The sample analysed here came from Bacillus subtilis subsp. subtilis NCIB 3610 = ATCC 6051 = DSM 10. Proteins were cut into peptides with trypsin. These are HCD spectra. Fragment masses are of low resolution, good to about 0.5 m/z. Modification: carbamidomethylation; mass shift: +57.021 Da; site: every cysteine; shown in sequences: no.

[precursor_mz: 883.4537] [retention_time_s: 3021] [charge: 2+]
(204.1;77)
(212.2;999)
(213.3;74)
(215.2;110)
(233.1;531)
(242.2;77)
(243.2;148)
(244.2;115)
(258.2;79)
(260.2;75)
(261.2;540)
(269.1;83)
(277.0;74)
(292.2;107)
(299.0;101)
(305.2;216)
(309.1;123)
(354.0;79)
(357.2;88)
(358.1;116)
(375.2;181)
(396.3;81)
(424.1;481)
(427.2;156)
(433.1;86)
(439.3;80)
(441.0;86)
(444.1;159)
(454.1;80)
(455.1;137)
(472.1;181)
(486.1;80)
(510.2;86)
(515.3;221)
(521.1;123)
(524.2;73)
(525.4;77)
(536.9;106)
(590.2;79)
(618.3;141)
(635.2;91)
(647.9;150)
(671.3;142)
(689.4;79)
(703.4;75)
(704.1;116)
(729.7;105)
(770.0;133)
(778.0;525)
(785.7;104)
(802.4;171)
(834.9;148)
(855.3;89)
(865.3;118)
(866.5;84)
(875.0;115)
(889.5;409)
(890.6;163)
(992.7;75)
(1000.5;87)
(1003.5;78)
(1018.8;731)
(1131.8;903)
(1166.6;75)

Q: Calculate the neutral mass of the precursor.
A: 1764.893 Da, calculated as (m/z − 1.00728) × 2.

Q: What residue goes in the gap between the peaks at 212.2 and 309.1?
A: The gap is 96.9, which matches proline (P), residue mass 97.1.

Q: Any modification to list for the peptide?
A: No modification to report.

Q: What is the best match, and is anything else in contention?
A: PNPYYIESMRPLTGK - confident

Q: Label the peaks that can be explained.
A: 204.1 is y2 | 212.2 is b2 | 292.2 is b3-NH3 | 305.2 is y3 | 309.1 is b3 | 454.1 is b4-H2O | 455.1 is b4-NH3 | 472.1 is b4 | 515.3 is y5 | 618.3 is b5-NH3 | 635.2 is b5 | 647.9 is y11++ | 671.3 is y6 | 778.0 is y13++ | 802.4 is y7 | 834.9 is y14++ | 889.5 is y8 | 890.6 is y8 13C | 1000.5 is y9-H2O | 1131.8 is y10